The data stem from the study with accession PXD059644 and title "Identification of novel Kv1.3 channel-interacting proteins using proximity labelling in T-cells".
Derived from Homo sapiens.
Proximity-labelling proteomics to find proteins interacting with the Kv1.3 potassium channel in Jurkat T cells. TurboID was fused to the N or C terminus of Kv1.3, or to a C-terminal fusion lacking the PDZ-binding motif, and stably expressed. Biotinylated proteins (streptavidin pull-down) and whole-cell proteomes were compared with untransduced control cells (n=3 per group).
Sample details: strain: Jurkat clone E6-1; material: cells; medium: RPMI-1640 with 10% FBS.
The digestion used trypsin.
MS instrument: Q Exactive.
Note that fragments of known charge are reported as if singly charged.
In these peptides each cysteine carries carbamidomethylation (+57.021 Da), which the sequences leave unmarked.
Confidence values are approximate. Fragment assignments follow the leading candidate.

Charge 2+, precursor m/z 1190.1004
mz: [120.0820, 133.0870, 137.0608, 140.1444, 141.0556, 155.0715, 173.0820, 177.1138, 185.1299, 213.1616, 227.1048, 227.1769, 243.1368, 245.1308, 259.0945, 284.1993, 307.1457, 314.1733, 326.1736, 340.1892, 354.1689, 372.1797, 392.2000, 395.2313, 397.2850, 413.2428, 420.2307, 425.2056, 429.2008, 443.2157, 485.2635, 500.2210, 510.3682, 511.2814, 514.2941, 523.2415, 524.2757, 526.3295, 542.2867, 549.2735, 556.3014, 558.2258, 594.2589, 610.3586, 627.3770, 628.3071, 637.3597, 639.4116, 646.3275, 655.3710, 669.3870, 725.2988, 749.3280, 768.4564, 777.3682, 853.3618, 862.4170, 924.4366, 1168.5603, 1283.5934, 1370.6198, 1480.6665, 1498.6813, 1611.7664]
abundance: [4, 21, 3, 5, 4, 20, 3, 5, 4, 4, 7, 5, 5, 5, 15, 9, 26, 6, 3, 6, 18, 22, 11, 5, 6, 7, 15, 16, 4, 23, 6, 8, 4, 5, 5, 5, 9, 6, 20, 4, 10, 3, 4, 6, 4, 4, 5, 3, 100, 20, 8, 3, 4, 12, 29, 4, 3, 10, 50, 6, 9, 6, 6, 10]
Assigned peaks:
307.15	y2 +CK
420.23	y3 +I
549.27	y4 +E
646.33	y5 +P
777.37	y6 +M
924.44	y7 +F
1168.56	y9 +PF
1283.59	y10 +D
1370.62	y11 +S
1498.68	y12 +Q
1611.77	y13 +L
259.09	b2 +EE
372.18	b3 +L
443.22	b4 +A
542.29	b5 +V
655.37	b6 +L
768.46	b7 +L
1480.67	y12-H2O
354.17	b3-H2O
425.21	b4-H2O
524.28	b5-H2O
637.36	b6-H2O
514.29	a5
627.38	a6
185.13	int. LA
213.16	int. VL
227.10	int. PE
227.18	int. LL
243.14	int. EL
245.13	int. PF
284.20	int. LAV
314.17	int. ELA
340.19	int. PEI
392.20	int. PFF
397.29	int. LAVL
413.24	int. ELAV
500.22	int. PEIC
523.24	int. PFFM
120.08	immonium F
Ranked matches: {"EELAVLLLQSDPFFMPEICK": 0.99}
Mods: only the fixed ones; Formula: C109H171N23O32S2; Precursor error: -1.7 ppm; Intensity explained: 79%; Cleavages seen: 16 of 19; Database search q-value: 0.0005; From protein: Zinc finger CCCH-type antiviral protein 1 (ZC3HAV1, Q7Z2W4); Residues: 132-151